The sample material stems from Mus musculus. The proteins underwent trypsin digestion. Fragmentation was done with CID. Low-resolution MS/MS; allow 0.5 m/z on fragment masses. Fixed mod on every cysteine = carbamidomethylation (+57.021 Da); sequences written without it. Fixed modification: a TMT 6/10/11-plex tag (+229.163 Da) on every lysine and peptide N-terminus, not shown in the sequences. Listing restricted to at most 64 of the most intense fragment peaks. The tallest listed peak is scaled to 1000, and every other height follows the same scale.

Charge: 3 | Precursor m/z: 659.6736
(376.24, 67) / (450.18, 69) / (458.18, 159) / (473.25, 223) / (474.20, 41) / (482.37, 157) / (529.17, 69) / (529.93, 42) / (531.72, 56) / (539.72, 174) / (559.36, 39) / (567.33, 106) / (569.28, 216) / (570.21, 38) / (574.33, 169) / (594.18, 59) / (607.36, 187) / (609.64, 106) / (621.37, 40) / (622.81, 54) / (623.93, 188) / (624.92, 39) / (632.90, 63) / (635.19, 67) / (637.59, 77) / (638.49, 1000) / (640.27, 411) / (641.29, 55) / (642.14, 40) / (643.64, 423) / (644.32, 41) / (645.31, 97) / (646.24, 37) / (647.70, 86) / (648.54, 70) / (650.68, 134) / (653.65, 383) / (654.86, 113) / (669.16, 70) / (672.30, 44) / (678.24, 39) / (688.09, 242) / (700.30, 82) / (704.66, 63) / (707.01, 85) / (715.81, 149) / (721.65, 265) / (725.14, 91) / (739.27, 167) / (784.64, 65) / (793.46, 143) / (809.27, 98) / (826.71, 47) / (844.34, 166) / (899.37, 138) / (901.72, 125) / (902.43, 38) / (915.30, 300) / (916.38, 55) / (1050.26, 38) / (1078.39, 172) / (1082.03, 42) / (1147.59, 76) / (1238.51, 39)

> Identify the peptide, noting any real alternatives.
VETIGDAYCVASGLHR (99%)

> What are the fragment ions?
640.27 is y6 | 915.30 is b7 | 569.28 is y5 | 539.72 is b8^2+ | 1078.39 is b8 | 739.27 is y7 | 844.34 is b6 | 458.18 is b2 | 482.37 is y4 | 899.37 is y8 | 901.72 is b15^2+ | 567.33 is y10^2+ | 450.18 is y8^2+ | 531.72 is y9^2+ | 641.29 is y6 M+1 | 916.38 is b7 M+1 | 672.30 is b4 | 1238.51 is b9 | 559.36 is b3 | 570.21 is y5 M+1